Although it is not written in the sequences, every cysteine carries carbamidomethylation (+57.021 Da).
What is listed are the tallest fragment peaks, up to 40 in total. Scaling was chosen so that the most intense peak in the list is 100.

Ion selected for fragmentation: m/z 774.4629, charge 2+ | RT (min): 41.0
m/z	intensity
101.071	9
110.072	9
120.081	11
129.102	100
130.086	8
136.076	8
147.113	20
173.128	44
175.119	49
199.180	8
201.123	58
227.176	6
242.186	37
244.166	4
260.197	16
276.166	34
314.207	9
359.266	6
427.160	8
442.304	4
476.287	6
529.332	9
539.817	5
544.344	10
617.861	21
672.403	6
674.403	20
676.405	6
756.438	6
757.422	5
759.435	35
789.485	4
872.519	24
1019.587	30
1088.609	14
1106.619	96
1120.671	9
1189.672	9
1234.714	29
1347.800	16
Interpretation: TVLKSFLSQGQVLK (99%)
Theoretical neutral mass: 1546.9083 Da | Share of listed intensity explained: 80% | Bonds covered: 11 of 13 | Source protein: ATP synthase peripheral stalk subunit OSCP, mitochondrial (ATP5PO, P48047) | Protein positions: 159-172 | Organism: Homo sapiens
Peak assignments:
mz,ion
147.113,y1
260.197,y2
359.266,y3
544.344,y5
672.403,y6
759.435,y7
872.519,y8
1019.587,y9
1106.619,y10
1234.714,y11
617.861,y11++
1347.800,y12
674.403,y12++
201.123,b2
314.207,b3
442.304,b4
529.332,b5
676.405,b6
789.485,b7
129.102,y1-H2O
130.086,y1-NH3
242.186,y2-H2O
1088.609,y10-H2O
173.128,a2
476.287,LKSF internal
101.071,immonium Q
120.081,immonium F

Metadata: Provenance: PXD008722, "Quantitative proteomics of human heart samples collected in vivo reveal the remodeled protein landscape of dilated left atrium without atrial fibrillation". Sampled organism(s): Homo sapiens. The sample: material: right atrium biopsy; clinical group: mitral valve regurgitation; fraction: 6. Protease: trypsin. Instrument used: Q Exactive. Fragmentation used: HCD.